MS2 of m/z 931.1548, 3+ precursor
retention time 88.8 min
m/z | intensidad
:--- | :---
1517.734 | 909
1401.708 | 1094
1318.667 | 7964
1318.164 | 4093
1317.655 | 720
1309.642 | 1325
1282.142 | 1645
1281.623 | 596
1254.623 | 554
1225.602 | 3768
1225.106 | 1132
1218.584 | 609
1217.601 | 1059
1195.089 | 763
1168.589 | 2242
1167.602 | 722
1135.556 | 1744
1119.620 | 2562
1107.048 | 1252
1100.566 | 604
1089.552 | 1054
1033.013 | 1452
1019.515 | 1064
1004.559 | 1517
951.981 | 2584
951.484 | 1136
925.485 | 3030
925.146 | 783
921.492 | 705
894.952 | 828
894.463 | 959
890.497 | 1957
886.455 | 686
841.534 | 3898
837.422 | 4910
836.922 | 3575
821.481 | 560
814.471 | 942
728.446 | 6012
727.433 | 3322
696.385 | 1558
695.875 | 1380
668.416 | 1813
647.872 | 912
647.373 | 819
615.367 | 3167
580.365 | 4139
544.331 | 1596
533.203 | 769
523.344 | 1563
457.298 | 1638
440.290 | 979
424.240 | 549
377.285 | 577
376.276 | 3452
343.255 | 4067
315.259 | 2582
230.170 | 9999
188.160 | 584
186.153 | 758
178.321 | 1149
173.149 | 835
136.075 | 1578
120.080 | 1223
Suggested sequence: (tmt)-LNSAIIYDRDFSYNYFGFK(tmt)
Confidence: 0.99
Molecular formula: C127[13C]8H193N27[15N]2O35; Calculated mass: 2790.4423 Da; Intensity explained: 59%; Cleavages seen: 16 of 18; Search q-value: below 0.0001; Species: Homo sapiens; Precursor neutral mass: 2790.443 Da; Residues whose order the peaks leave open: Y7-D8, R9-D10
Marked peaks:
ion	m/z
immonium F	120.080
immonium Y	136.075
whole tag	230.170
a1	315.259
b1	343.255
y1	376.276
b2	457.298
y2	523.344
b3	544.331
y3	580.365
b4	615.367
b10^2	695.875
y4	727.433
b5	728.446
y11^2	836.922
y11^2 M+1	837.422
b6	841.534
y5	890.497
b13^2	894.463
precursor-H2O^3	925.146
precursor-NH3^3	925.485
b14^2	951.484
b15^2	1033.013
b8	1119.620
y7	1167.602
y18^2	1225.106
y8	1254.623
y9	1401.708

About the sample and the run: Taxon: Homo sapiens. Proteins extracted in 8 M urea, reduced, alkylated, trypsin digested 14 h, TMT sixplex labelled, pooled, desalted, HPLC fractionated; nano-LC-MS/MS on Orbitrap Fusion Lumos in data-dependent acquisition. Digestion enzyme: trypsin. MS/MS on Orbitrap Fusion Lumos, fragmentation by HCD.